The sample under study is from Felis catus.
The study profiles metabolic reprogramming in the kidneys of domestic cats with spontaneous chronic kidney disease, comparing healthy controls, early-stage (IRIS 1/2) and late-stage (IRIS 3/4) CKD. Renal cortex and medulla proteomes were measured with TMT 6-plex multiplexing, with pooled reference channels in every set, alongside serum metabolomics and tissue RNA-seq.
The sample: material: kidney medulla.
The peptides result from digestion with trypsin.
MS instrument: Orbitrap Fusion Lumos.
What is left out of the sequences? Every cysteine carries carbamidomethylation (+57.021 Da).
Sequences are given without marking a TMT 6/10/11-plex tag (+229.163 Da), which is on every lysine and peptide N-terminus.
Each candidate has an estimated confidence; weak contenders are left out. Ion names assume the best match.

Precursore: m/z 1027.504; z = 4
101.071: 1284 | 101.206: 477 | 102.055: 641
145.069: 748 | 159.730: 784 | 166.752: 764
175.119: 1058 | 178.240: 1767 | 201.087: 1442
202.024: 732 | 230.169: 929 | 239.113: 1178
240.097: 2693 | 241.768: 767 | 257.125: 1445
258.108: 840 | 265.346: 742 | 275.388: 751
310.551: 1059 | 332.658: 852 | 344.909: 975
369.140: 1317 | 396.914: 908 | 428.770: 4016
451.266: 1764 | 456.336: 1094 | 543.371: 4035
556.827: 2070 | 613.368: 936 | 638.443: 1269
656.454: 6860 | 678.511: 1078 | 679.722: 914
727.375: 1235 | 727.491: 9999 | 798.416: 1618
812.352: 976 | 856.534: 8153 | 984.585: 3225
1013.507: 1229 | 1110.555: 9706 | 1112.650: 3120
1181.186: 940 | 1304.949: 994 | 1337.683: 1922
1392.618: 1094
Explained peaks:
- y1 +R, 175.12
- y3 +YI, 451.27
- y5 +FE, 727.38
- y6 +A, 798.42
- y8 +SQ, 1013.51
- y9 +P, 1110.56
- y12 +GGL, 1337.68
- b2 +LL, 456.34
- b3 +S, 543.37
- b4 +L, 656.45
- b5 +A, 727.49
- b6 +E, 856.53
- b7 +Q, 984.59
- b8 +Q, 1112.65
- b4-H2O, 638.44
- internal AE, 201.09
- internal EQ-H2O, 240.10
- internal QQ, 257.13
- internal EQ, 258.11
- imm(Q), 101.07
- imm(E), 102.06
- whole tag, 230.17
First choice: LLSLAEQQLVDCAQNFNNHGCQGGLPSQAFEYIR [0.90]
Molecular formula: C175[13C]4H277N50[15N]O56S2
Calculated mass: 4105.9941 Da
Backbone bonds with an ion: 14 of 33
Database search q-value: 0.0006
Measured neutral mass: 4105.987 Da